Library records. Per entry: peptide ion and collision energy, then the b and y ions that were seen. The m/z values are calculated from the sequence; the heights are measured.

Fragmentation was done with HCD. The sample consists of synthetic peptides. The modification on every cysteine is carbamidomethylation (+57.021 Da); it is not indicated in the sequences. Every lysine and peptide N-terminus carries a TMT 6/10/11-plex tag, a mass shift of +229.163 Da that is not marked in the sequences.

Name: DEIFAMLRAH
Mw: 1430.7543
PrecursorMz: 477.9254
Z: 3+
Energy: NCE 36
mz_array: [156.08,227.11,248.65,314.17,345.20,349.69,383.21,423.23,474.24,496.30,587.32,603.33,627.34,638.85,698.38,734.39,805.43,845.45,936.47]
intensity_array: [0.17,0.06,0.02,0.08,0.13,0.06,0.08,0.03,1.00,0.31,0.84,0.09,0.45,0.01,0.50,0.27,0.12,0.14,0.01]
ann: ["y1","y2","y4 2+","y5 2+","b1","y6 2+","y3","y7 2+","b2","y4","b3","b8 2+","y5","b9 2+","y6","b4","b5","y7","b6"]

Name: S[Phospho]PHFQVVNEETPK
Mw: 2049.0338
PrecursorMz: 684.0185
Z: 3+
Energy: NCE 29
mz_array: [237.17,287.69,316.14,376.28,389.68,397.17,453.71,473.33,503.24,552.78,572.82,574.38,609.80,631.28,674.32,703.42,738.84,778.35,827.44,832.46,906.41,946.50,1005.48,1045.57,1104.54,1144.64]
intensity_array: [0.08,0.02,0.17,0.19,0.15,0.18,1.00,0.86,0.63,0.15,0.01,0.22,0.13,0.09,0.12,0.16,0.05,0.06,0.01,0.09,0.04,0.20,0.04,0.08,0.03,0.02]
ann: ["y2 2+","y3 2+","b3 2+","y1","b4 2+","b1","b5 2+","y2","b6 2+","b7 2+","y8 2+","y3","b8 2+","b3","b9 2+","y4","b10 2+","b4","y12 2+","y5","b5","y6","b6","y7","b7","y8"]

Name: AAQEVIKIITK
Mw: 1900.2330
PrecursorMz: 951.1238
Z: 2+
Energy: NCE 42
mz_array: [301.21,372.24,376.28,477.32,500.30,530.88,587.42,590.41,599.88,629.35,636.95,656.42,703.49,712.97,728.41,763.49,801.02,841.50,1060.75,1173.83,1198.76,1272.90,1311.84,1401.94,1424.92]
intensity_array: [0.57,0.40,0.38,0.42,0.40,0.06,0.06,0.29,0.30,1.00,0.05,0.12,0.20,0.03,0.68,0.02,0.02,0.39,0.13,0.09,0.31,0.03,0.12,0.04,0.04]
ann: ["b1","b2","y1","y2","b3","y5 2+","y6 2+","y3","b7 2+","b4","y7 2+","b8 2+","y4","b9 2+","b5","b10 2+","y10 2+","b6","y5","y6","b7","y7","b8","y8","b9"]

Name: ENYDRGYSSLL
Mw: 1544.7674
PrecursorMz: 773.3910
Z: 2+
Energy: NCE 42
mz_array: [132.10,245.19,332.22,359.21,454.23,473.26,482.74,564.27,594.29,607.79,636.32,651.30,707.84,751.35,795.44,910.46,1073.53,1187.57]
intensity_array: [0.16,0.26,0.08,0.68,0.34,0.69,0.10,0.04,0.14,0.13,0.50,0.24,0.10,1.00,0.64,0.05,0.06,0.25]
ann: ["y1","y2","y3","b1","b5 2+","b2","b6 2+","b7 2+","y10 2+","b8 2+","b3","b9 2+","b10 2+","b4","y7","y8","y9","y10"]

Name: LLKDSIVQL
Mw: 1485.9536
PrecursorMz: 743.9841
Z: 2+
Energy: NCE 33
mz_array: [132.10,260.16,343.25,359.23,456.34,464.82,508.33,564.87,614.41,678.44,813.60,928.62,1015.66,1031.63,1128.74,1144.71,1227.81]
intensity_array: [0.01,0.12,0.14,0.05,0.06,0.84,0.35,0.78,1.00,0.79,0.01,0.03,0.03,0.02,0.06,0.03,0.07]
ann: ["y1","y2","b1","y3","b2","b4 2+","b5 2+","b6 2+","b7 2+","b8 2+","b3","b4","b5","y7","b6","y8","b7"]

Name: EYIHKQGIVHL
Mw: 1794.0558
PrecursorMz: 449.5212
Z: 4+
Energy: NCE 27
mz_array: [132.10,269.16,359.21,368.23,377.23,386.71,387.57,419.92,438.92,476.62,479.62,509.64,512.33,522.28,538.33,555.33,565.34,580.86,635.36,657.88,666.39,714.42,763.96]
intensity_array: [0.12,0.11,0.03,0.03,0.12,0.11,0.08,0.11,0.28,0.53,0.01,1.00,0.18,0.13,0.04,0.35,0.05,0.08,0.17,0.02,0.02,0.09,0.21]
ann: ["y1","y2","b1","y3","b5 3+","b4 2+","y8 3+","b6 3+","b7 3+","b8 3+","y10 3+","b9 3+","y7 2+","b2","y5","b10 3+","b5 2+","y8 2+","b3","b7 2+","y6","b8 2+","b9 2+"]

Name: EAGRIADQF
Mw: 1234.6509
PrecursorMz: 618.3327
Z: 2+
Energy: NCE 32
mz_array: [166.09,294.14,322.19,359.21,378.73,414.25,471.76,535.79,643.37,756.46,827.49,877.45,942.52,1070.58]
intensity_array: [0.03,0.02,0.02,0.01,0.02,0.03,1.00,0.20,0.01,0.03,0.05,0.01,0.13,0.03]
ann: ["y1","y2","b4 2+","b1","b5 2+","b6 2+","b7 2+","b8 2+","b4","b5","b6","y8","b7","b8"]

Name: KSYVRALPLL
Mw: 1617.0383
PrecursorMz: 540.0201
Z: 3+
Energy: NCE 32
mz_array: [132.10,245.19,294.22,337.73,342.24,419.27,455.32,468.80,546.85,582.37,638.91,682.46,687.44,743.98,781.53,944.59,1031.62]
intensity_array: [0.54,0.14,0.29,0.17,0.71,0.29,0.06,0.23,0.31,0.31,1.00,0.03,0.31,0.97,0.11,0.09,0.20]
ann: ["y1","y2","b1 2+","b2 2+","y3","b3 2+","y4","b4 2+","b5 2+","b6 2+","b7 2+","y6","b8 2+","b9 2+","y7","y8","y9"]

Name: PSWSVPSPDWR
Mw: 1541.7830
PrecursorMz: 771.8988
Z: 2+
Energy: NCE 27
mz_array: [175.12,361.20,414.26,600.33,687.37,757.36,786.43,856.43,943.46,970.52,1129.54,1182.60]
intensity_array: [0.04,1.00,0.03,0.03,0.04,0.08,0.18,0.01,0.02,0.02,0.01,0.27]
ann: ["y1","y2","b2","b3","b4","y6","b5","y7","y8","b7","y9","b9"]

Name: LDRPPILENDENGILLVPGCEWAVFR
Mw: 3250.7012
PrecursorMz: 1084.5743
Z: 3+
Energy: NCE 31
mz_array: [175.12,322.19,421.26,458.28,492.29,561.26,582.35,610.80,614.38,639.37,678.37,696.89,761.41,807.41,818.43,846.94,903.48,921.57,960.03,967.45,1016.57,1024.47,1034.66,1066.10,1121.52,1163.70,1220.59,1319.67,1333.67,1392.77,1397.72,1446.76,1616.86,1805.96]
intensity_array: [0.02,0.02,0.01,0.04,0.01,0.21,0.03,0.04,0.07,0.01,0.04,0.16,0.06,0.01,0.07,0.28,0.49,0.01,0.63,0.01,0.57,0.05,0.01,0.39,1.00,0.01,0.18,0.01,0.14,0.01,0.01,0.11,0.01,0.01]
ann: ["y1","y2","y3","b2","y4","y9 2+","b8 2+","y10 2+","b3","b9 2+","y5","b10 2+","b11 2+","y6","b12 2+","b13 2+","b14 2+","b6","b15 2+","y7","b16 2+","y8","b7","b17 2+","y9","b8","y10","y23 2+","y11","b10","y24 2+","y12","y14","b14"]

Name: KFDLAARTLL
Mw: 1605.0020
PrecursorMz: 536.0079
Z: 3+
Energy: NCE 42
mz_array: [132.10,245.19,294.22,367.75,425.27,481.81,502.33,517.33,552.84,573.37,587.43,644.41,757.49,849.52,872.52,1019.59,1033.64]
intensity_array: [0.07,0.05,0.11,0.04,1.00,0.26,0.03,0.45,0.22,0.05,0.02,0.19,0.30,0.03,0.05,0.07,0.01]
ann: ["y1","y2","b1 2+","b2 2+","b3 2+","b4 2+","y4","b5 2+","b6 2+","y5","b1","y6","y7","b3","y8","y9","b5"]

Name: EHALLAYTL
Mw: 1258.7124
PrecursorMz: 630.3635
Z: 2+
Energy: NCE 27
mz_array: [132.10,233.15,340.70,396.21,397.24,432.76,496.27,514.29,564.82,567.31,680.39,793.48,864.51,1027.58]
intensity_array: [0.01,0.21,0.15,0.06,0.48,1.00,0.02,0.19,0.18,0.04,0.07,0.08,0.14,0.06]
ann: ["y1","y2","b4 2+","y3","b5 2+","b6 2+","b2","b7 2+","b8 2+","b3","b4","b5","b6","b7"]